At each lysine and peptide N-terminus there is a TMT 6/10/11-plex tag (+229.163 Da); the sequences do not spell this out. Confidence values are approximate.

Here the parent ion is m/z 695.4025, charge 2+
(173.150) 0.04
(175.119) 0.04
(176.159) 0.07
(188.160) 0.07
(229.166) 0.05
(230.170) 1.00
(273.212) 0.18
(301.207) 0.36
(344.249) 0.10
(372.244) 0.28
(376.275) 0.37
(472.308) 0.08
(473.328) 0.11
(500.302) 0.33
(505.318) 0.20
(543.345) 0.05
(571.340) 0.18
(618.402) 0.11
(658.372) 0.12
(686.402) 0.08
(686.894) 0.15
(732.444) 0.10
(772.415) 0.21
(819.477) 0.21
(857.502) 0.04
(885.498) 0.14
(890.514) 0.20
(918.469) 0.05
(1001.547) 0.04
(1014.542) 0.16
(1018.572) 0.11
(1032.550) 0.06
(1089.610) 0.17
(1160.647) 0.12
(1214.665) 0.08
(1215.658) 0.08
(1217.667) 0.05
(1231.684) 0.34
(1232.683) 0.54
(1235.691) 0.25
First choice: AAQASNLEK [99%]
PTMs: only the fixed ones
Chemical formula: C54[13C]8H106N14[15N]2O19
Theoretical neutral mass: 1388.8029 Da
Matched intensity: 72%
Bond coverage: 8 of 8
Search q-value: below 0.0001
Organism: Equus caballus
Order not shown by the fragments: none
Fragment ions:
(173.150) 0.04 (?)
(175.119) 0.04 (?)
(176.159) 0.07 (?)
(188.160) 0.07 (?)
(229.166) 0.05 (?)
(230.170) 1.00 (whole tag)
(273.212) 0.18 (a1)
(301.207) 0.36 (b1)
(344.249) 0.10 (a2)
(372.244) 0.28 (b2)
(376.275) 0.37 (y1)
(472.308) 0.08 (a3)
(473.328) 0.11 (?)
(500.302) 0.33 (b3)
(505.318) 0.20 (y2)
(543.345) 0.05 (a4)
(571.340) 0.18 (b4)
(618.402) 0.11 (y3)
(658.372) 0.12 (b5)
(686.402) 0.08 (prec-H2O^2)
(686.894) 0.15 (prec-NH3^2)
(732.444) 0.10 (y4)
(772.415) 0.21 (b6)
(819.477) 0.21 (y5)
(857.502) 0.04 (a7)
(885.498) 0.14 (b7)
(890.514) 0.20 (y6)
(918.469) 0.05 (?)
(1001.547) 0.04 (y7-NH3)
(1014.542) 0.16 (b8)
(1018.572) 0.11 (y7)
(1032.550) 0.06 (?)
(1089.610) 0.17 (y8)
(1160.647) 0.12 (?)
(1214.665) 0.08 (?)
(1215.658) 0.08 (?)
(1217.667) 0.05 (?)
(1231.684) 0.34 (?)
(1232.683) 0.54 (?)
(1235.691) 0.25 (?)

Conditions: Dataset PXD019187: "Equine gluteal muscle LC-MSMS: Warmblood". The specimen is from Equus caballus. Sample details: strain: Warmblood; material: gluteus medius muscle; mixed groups: myofibrillar myopathy and control horses in one TMT10 set; extract: RIPA buffer protein extract, tryptic peptides. Digestion: trypsin. These spectra were measured on Q Exactive HF.